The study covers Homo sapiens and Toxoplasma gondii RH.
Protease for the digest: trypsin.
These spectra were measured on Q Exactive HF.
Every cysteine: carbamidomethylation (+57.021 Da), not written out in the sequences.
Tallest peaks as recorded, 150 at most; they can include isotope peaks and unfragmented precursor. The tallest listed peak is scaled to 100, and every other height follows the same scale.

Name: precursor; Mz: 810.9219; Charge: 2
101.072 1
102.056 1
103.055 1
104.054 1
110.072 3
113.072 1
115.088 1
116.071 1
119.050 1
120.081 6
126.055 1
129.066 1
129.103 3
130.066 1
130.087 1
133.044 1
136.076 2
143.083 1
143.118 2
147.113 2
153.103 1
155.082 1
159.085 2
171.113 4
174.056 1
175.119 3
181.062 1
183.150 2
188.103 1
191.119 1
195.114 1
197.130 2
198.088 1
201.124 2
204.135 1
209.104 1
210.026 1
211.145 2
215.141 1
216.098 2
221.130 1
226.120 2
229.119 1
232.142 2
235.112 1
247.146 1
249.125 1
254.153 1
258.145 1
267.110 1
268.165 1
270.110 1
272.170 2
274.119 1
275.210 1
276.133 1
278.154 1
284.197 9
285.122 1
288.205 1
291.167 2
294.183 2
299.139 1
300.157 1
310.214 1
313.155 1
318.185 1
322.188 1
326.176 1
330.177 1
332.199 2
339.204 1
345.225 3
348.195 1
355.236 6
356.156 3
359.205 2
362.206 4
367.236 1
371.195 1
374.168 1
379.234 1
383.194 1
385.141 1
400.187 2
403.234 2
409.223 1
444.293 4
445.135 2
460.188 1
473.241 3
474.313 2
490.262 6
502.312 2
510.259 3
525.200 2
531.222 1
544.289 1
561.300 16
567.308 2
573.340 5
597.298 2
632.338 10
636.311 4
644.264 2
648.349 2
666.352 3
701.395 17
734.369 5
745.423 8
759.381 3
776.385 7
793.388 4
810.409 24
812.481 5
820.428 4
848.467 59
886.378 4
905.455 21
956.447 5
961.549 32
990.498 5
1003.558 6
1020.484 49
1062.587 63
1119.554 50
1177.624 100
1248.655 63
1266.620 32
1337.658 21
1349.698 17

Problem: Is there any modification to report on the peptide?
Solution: No, none.

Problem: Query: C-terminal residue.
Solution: That is lysine (K).

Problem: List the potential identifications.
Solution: AVLAFVDCLAAQASGK, probability 0.90

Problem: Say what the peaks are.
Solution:
- y1, 147.113
- y2, 204.135
- y3, 291.167
- y4, 362.206
- y5, 490.262
- y6, 561.300
- y7, 632.338
- y8, 745.423
- y9, 905.455
- y10, 1020.484
- y11, 1119.554
- y12, 1266.620
- y13, 1337.658
- b2, 171.113
- b3, 284.197
- b4, 355.236
- y1-H2O, 129.103
- y1-NH3, 130.087
- y5-NH3, 473.241
- b2-H2O, 153.103
- a2, 143.118
- int ASG-H2O, 198.088
- int ASG, 216.098
- int AFV, 318.185
- int LAF, 332.199
- int DCLA, 460.188
- imm Q, 101.072
- imm F, 120.081
- imm C(cam), 133.044
Another precursor seems to contribute: ASNTADTLFQEVLGR, 2+, precursor 811.41. Ions: y1 175.119, y2 232.142, y3 345.225, b4 374.168, y4 444.293, y5 573.340, y6 701.395, y7 848.467, y8 961.549, y10 1177.624, y11 1248.655